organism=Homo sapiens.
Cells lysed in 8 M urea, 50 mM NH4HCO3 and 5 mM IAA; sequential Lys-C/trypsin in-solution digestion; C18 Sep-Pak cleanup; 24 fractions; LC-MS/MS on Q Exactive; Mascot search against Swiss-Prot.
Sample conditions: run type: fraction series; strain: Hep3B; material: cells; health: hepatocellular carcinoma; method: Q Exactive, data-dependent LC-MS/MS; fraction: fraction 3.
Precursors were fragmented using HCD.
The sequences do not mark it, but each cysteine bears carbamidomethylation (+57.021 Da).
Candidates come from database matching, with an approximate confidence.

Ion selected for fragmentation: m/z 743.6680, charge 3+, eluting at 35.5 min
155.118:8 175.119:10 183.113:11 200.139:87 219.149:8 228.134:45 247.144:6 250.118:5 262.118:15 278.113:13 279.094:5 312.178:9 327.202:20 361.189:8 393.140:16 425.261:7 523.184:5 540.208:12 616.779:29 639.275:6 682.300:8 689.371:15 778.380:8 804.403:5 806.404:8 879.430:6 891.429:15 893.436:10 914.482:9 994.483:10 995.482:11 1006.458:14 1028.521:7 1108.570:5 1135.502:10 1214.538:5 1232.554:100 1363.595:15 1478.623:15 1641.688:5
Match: NIVFNYDMPEDSDTYLHR (99%)
Calculated monoisotopic mass: 2227.9844 Da
Precursor mass error: -1.0 ppm
Species: Homo sapiens
Observed mass: 2227.982 Da
Assigned peaks:
175.119: y1
200.139: a2
219.149: internal-VF-CO
228.134: b2
247.144: internal-VF
250.118: internal-NY-CO
262.118: internal-FN
278.113: internal-NY
312.178: y2
327.202: b3
361.189: internal-VFN
393.140: internal-NYD
425.261: y3
540.208: internal-FNYD
616.779: y10++
682.300: y11++
689.371: y5
804.403: y6
891.429: y7
1006.458: y8
1135.502: y9
1214.538: y10-H2O
1232.554: y10
1363.595: y11
1478.623: y12